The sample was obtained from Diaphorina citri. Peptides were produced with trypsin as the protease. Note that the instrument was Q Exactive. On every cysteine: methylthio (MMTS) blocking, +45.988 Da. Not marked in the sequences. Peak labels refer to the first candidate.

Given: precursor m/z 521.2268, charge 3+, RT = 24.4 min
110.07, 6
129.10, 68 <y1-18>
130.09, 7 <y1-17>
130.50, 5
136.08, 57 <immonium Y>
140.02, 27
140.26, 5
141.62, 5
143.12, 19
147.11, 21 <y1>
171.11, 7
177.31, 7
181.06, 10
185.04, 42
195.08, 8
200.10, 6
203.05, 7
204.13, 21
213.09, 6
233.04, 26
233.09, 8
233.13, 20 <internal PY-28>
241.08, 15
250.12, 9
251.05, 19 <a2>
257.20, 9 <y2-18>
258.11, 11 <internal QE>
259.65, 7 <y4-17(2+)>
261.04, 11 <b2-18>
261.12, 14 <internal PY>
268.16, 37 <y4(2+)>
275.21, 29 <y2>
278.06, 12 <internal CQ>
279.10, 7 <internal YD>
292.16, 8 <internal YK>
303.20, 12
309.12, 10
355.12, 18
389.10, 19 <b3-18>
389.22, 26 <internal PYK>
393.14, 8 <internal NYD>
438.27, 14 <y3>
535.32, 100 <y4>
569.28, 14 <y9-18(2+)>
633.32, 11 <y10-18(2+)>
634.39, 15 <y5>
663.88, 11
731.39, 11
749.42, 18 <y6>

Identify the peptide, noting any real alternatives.
ECQENYDVPYKK
How sure: high

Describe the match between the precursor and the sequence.
The m/z should be 521.2269 in theory, so the error is -0.2 ppm.

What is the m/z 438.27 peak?
You are looking at y3 at m/z 438.27, which corresponds to the last 3 residues (YKK), charge 1+.

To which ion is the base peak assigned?
The identity of the m/z 535.32 peak is y4: the last 4 residues (PYKK), charge 1+.